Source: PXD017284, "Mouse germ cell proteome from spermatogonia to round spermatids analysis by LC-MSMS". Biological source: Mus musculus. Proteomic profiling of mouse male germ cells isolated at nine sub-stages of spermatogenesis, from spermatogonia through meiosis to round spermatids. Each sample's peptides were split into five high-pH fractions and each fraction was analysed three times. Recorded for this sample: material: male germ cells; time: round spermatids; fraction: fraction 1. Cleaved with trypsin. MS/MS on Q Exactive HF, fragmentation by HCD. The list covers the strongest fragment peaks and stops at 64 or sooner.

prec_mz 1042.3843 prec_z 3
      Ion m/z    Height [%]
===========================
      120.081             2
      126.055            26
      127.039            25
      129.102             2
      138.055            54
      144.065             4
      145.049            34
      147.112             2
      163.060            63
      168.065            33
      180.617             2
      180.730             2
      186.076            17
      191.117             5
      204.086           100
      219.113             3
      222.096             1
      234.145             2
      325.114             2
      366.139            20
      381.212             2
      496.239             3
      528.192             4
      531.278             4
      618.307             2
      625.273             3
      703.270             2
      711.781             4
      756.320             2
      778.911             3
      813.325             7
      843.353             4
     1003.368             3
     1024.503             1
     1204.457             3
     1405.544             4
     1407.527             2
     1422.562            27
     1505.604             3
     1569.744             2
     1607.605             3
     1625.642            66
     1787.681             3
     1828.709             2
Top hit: AFSN[+1702.5813]C[+57.0215]SMEDFSK - highly likely
Modified residues: an N-glycan of composition HexNAc2Hex8 on N4 and carbamidomethylation on C5; Elemental formula: C123H193N17O72S2; Calculated monoisotopic mass: 3124.1405 Da; Precursor mass error: -3.0 ppm; Intensity explained: 66%; Bonds covered: 7 of 11; From protein: Disintegrin and metalloproteinase domain-containing protein 2 (Adam2, Q60718); Species: Mus musculus; Residues whose order the peaks leave open: A1-F2, S3-C5, M7-E8
What each peak is:
* 204.09 = HexNAc oxonium
* 1625.64 = Y1
* 138.06 = HexNAc fragment oxonium
* 168.07 = HexNAc-2H2O oxonium
* 1422.56 = Y0
* 366.14 = HexHexNAc oxonium
* 186.08 = HexNAc-H2O oxonium
* 813.33 = Y1^2
* 191.12 = a2
* 711.78 = Y0^2
* 144.07 = HexNAc fragment oxonium
* 843.35 = y7
* 528.19 = Hex2HexNAc oxonium
* 496.24 = y4
* 219.11 = b2
* 1204.46 = y10
* 381.21 = y3
* 234.15 = y2
* 756.32 = y6
* 120.08 = immonium F
* 147.11 = y1
* 1828.71 = Y2
* 129.10 = y1-H2O